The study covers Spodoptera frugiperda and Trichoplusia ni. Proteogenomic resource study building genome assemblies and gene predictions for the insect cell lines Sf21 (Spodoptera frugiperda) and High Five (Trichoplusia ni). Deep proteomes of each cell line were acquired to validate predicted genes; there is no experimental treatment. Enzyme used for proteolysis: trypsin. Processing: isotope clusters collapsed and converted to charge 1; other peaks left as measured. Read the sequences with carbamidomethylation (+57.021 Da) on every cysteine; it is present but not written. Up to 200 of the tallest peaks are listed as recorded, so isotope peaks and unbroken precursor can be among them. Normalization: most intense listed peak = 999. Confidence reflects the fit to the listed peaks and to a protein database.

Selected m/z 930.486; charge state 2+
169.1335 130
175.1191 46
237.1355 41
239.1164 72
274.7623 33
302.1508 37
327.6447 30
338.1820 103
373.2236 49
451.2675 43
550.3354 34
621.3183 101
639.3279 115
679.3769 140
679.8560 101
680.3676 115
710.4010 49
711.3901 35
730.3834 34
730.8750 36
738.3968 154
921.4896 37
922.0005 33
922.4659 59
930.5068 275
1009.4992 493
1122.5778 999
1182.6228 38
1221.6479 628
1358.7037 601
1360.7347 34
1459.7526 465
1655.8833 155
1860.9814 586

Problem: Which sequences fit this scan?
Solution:
1) FGPVTHVLSQDEVIYR	near certain, 99%

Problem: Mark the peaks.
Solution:
y9+ 1122.5778
y10+ 1221.6479
y11+ 1358.7037
y8+ 1009.4992
y12+ 1459.7526
y14+ 1655.8833
b7+ 738.3968
y5+ 679.3769
b6+ 639.3279
y2+ 338.1820
y11++ 679.8560
b6-H2O+ 621.3183
internal TH 239.1164
y7+ 922.4659
a7+ 710.4010
y1+ 175.1191
y3+ 451.2675
internal HV 237.1355
precursor-H2O++ 921.4896
b3+ 302.1508
y4+ 550.3354
y12++ 730.3834

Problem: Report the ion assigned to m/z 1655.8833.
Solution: The annotation at m/z 1655.8833 is y14+, which stands for the last 14 residues (PVTHVLSQDEVIYR), charge 1+.

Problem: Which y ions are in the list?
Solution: y1, y2, y3, y4, y5, y7, y8, y9, y10, y11, y12 and y14.

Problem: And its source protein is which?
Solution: Protein zer-1 homolog (LOC113496123, A0A7E5VSB4, Trichoplusia ni), residues 139 to 154.

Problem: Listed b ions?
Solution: b3, b6 and b7.